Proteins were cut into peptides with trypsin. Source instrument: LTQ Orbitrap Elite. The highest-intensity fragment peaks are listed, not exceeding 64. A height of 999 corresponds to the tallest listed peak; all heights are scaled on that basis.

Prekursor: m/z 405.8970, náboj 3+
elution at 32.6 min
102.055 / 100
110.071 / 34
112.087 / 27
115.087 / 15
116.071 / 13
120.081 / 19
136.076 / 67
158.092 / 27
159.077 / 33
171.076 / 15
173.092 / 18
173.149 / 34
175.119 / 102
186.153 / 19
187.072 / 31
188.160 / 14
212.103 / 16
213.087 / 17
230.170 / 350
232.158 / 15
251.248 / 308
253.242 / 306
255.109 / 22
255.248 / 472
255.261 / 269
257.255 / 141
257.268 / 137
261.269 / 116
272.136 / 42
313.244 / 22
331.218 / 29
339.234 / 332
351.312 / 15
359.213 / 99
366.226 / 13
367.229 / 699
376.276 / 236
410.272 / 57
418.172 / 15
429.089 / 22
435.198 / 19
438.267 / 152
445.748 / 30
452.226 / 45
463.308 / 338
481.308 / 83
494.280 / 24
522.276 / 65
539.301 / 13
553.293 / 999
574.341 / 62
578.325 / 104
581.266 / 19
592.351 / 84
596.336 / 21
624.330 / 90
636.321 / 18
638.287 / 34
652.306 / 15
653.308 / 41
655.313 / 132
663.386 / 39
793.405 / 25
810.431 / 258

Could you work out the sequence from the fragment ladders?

Given a precursor m/z of 405.8970 and a charge of 3+, the neutral mass equals 1214.669 Da.

y ladder from the C-terminus, baseline water + proton = 19.018:
y1 376.276: +357.258 = K(+229.16)
y2 463.308: +87.032 = S
y3 592.351: +129.043 = E
y4 663.386: +71.035 = A
From: last y ion; to: whole peptide (MH+); difference: 552.29 = a gap that fits H + W, after taking off the terminal +229.16 (order open)

The b ladder begins at 1.007 (a proton) and is read from the N-terminus:
b1 367.229: +366.222 = H with the terminal +229.16
b2 438.267: +71.038 = A
b3 553.293: +115.026 = D
b4 624.330: +71.037 = A
Whole peptide (MH+, less water) minus the last b ion: 573.34 = an open gap

[TMT6plex]-HADAESK[TMT6plex] is the matched peptide, and its calculated mass is 1214.666 Da.

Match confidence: confident, 99%
Ion assignments: 102.06: imm(E); 110.07: imm(H); 159.08: AD-CO internal; 187.07: AD internal; 230.17: whole tag; 232.16: y2^2; 339.23: a1; 367.23: b1; 376.28: y1; 410.27: a2; 438.27: b2; 463.31: y2; 553.29: b3; 574.34: y3-H2O; 592.35: y3; 596.34: a4; 624.33: b4; 663.39: y4